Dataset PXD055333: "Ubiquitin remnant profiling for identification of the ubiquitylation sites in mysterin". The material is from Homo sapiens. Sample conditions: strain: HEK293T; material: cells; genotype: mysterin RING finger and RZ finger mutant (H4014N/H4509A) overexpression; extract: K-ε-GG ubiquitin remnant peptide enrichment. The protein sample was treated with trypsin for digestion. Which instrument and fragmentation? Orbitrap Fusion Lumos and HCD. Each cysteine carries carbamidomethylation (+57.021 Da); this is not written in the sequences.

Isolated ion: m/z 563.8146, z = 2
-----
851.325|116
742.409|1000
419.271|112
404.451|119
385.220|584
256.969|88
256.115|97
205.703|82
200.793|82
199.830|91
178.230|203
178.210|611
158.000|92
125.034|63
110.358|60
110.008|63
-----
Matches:
- AAK(gg)PEQIQK (confidence 60%)
- another sequence or form (confidence 40%)
Neutral mass: 1125.615 Da
Peaks accounted for:
385.220,b3+
742.409,y6+